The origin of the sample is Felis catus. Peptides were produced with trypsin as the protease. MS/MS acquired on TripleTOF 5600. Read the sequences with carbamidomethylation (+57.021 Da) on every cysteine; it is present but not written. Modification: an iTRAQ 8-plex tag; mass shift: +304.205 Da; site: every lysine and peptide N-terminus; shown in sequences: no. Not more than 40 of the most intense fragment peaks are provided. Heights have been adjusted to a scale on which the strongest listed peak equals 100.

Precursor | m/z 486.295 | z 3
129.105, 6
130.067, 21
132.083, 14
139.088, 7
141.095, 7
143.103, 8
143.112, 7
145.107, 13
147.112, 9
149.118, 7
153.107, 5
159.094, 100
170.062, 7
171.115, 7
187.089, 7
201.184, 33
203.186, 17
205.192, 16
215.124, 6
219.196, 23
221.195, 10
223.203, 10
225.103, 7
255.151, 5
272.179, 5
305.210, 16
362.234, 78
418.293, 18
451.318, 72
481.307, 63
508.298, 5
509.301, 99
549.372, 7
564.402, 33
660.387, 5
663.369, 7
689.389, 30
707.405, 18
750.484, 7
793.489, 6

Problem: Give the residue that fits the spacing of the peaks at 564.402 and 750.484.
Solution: Observed difference: 186.082. Matching residue: tryptophan (W). Residue mass: 186.079.

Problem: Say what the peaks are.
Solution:
ion	m/z
y1 +K	451.318
y2 +L	564.402
y3 +W	750.484
b1 +G	362.234
b2 +F	509.301
b4 +PT	707.405
b4-18	689.389
a2	481.307
imm. W	159.094
whole tag	305.210

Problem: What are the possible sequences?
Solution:
1. GFPTWLK: near certain

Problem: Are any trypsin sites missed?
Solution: No.